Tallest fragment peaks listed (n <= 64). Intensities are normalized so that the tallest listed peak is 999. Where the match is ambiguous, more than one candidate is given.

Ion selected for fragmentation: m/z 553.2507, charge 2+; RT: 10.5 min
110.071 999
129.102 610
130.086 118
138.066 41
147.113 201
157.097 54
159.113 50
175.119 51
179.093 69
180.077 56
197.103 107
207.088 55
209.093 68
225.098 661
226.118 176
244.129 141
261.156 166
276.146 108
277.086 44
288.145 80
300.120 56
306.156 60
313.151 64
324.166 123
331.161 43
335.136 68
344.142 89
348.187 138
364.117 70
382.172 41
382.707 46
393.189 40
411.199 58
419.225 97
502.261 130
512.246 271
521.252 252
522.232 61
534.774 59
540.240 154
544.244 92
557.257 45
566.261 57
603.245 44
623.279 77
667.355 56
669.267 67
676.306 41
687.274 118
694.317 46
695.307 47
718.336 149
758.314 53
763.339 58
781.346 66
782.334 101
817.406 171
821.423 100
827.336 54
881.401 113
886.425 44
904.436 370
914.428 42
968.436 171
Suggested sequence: HSVSEM(+15.99)ASNK
Probability correct: 0.99
Other candidates: none close
Modified residues: oxidation on M6; Formula: C43H72N14O18S; Mass error: -0.1 ppm; Explained intensity: 82%; Measured neutral mass: 1104.487 Da; Residues the ladder does not order: none
Labelled peaks:
110.071 999 Imm-H
129.102 610 y1-H2O+
130.086 118 y1-NH3+
138.066 41 none
147.113 201 y1+
157.097 54 none
159.113 50 none
175.119 51 none
179.093 69 none
180.077 56 none
197.103 107 a2+
207.088 55 b2-H2O+
209.093 68 none
225.098 661 b2+
226.118 176 none
244.129 141 y2-NH3+
261.156 166 y2+
276.146 108 none
277.086 44 int EM(+15.99)
288.145 80 none
300.120 56 none
306.156 60 b3-H2O+
313.151 64 none
324.166 123 b3+
331.161 43 y3-NH3+
335.136 68 b6-H2O++
344.142 89 b6++
348.187 138 y3+
364.117 70 int SEM(+15.99)
382.172 41 none
382.707 46 none
393.189 40 b4-H2O+
411.199 58 b4+
419.225 97 y4+
502.261 130 y5-CH4SO+
512.246 271 a5+
521.252 252 prec-CH4SO++
522.232 61 b5-H2O+
534.774 59 none
540.240 154 b5+
544.244 92 prec-H2O++
557.257 45 none
566.261 57 y5+
603.245 44 none
623.279 77 b6-CH4SO+
667.355 56 none
669.267 67 b6-H2O+
676.306 41 none
687.274 118 b6+
694.317 46 b7-CH4SO+
695.307 47 y6+
718.336 149 y7-CH4SO+
758.314 53 b7+
763.339 58 none
781.346 66 b8-CH4SO+
782.334 101 y7+
817.406 171 y8-CH4SO+
821.423 100 none
827.336 54 b8-H2O+
881.401 113 y8+
886.425 44 none
904.436 370 y9-CH4SO+
914.428 42 none
968.436 171 y9+

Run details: The sample analysed here came from Homo sapiens. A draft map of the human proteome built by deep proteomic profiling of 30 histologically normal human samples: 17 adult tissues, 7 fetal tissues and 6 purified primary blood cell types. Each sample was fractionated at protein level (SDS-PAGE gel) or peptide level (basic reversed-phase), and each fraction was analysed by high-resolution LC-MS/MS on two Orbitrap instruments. Sample conditions: clinical group: histologically normal; time: adult; material: frontal cortex; extract: basic reversed-phase peptide fractionation; method: basic reversed-phase fractionation, LTQ Orbitrap Elite; fraction: 08. The sample was digested using trypsin. Fragmentation | HCD.